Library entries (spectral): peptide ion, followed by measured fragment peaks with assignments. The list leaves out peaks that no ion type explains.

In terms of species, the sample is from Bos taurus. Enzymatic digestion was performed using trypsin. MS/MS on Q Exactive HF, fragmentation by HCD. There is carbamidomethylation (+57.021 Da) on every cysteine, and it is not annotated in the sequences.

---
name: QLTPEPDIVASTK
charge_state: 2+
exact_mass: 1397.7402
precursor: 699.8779
mass_to_charge: [147.113, 185.091, 197.129, 199.107, 213.087, 214.154, 215.138, 224.140, 225.124, 227.103, 242.150, 325.186, 326.170, 343.197, 406.226, 415.733, 505.302, 528.782, 579.303, 618.379, 690.872, 830.466, 1056.561, 1157.602]
I: [16, 10, 16, 16, 19, 32, 10, 15, 24, 35, 53, 26, 37, 37, 16, 11, 9, 25, 13, 12, 50, 83, 100, 37]
label: ["y1", "int PD-CO", "int LT-H2O", "int TP", "int PD", "a2", "int LT", "b2-H2O", "b2-NH3", "int PE", "b2", "b3-H2O", "b3-NH3", "b3", "y4", "y8^2", "y5", "y10^2", "y11^2", "y6", "prec-H2O^2", "y8", "y10", "y11"]
Confidence: very strong, 99%

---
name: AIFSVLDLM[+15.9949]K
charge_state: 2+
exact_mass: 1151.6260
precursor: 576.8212
mass_to_charge: [147.113, 157.134, 185.129, 294.146, 407.229, 522.259, 571.343, 635.343, 734.412, 821.444, 904.511, 968.511]
I: [26, 100, 36, 18, 29, 19, 19, 52, 26, 42, 37, 58]
label: ["y1", "a2", "b2", "y2", "y3", "y4", "y5-CH4SO", "y5", "y6", "y7", "y8-CH4SO", "y8"]
Confidence: very strong, 99%

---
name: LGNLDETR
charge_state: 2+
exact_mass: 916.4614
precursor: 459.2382
mass_to_charge: [143.118, 158.092, 171.113, 172.071, 175.119, 200.140, 228.134, 257.161, 259.139, 267.142, 276.166, 285.156, 317.165, 370.246, 374.183, 387.198, 398.237, 405.209, 450.231, 450.726, 496.240, 502.225, 503.212, 520.236, 633.320, 730.329, 747.362, 787.358, 804.384]
I: [9, 1, 21, 3, 8, 11, 3, 2, 2, 1, 28, 29, 2, 7, 1, 4, 2, 25, 3, 4, 1, 2, 2, 63, 35, 5, 40, 31, 100]
label: ["a2", "y1-NH3", "b2", "int GN", "y1", "int NL-CO", "int NL", "a3", "y2-NH3", "b3-H2O", "y2", "b3", "y5^2", "a4", "y6^2", "y3-H2O", "b4", "y3", "prec-H2O^2", "prec-NH3^2", "b5-NH3", "y4-H2O", "y4-NH3", "y4", "y5", "y6-NH3", "y6", "y7-NH3", "y7"]
Confidence: very strong, 99%